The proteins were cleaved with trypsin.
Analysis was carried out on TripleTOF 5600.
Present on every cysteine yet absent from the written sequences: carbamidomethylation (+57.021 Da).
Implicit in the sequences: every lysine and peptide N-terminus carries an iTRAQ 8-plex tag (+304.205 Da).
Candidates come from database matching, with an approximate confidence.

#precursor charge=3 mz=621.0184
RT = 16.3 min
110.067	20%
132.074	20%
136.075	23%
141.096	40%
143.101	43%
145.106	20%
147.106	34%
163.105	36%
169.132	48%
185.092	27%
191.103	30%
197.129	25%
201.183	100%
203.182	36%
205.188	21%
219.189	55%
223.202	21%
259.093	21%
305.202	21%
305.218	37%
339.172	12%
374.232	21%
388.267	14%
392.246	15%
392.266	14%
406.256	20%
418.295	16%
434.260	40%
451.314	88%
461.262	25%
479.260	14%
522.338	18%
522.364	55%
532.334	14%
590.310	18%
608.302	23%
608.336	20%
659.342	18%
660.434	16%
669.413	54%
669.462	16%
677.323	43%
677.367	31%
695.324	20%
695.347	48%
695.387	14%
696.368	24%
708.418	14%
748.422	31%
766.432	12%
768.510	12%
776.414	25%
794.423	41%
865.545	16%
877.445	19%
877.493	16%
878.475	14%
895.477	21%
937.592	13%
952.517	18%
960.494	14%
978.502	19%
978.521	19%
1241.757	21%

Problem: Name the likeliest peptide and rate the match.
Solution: SSESVTTPVFAK
Est. probability: 99%

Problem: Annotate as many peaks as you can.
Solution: 392.25: b1; 451.31: y1; 461.26: b2-H2O; 522.36: y2; 590.31: b3-H2O; 669.41: y3; 695.35: b4; 776.41: b5-H2O; 794.42: b5; 865.55: y5; 877.45: b6-H2O; 895.48: b6; 978.50: b7-H2O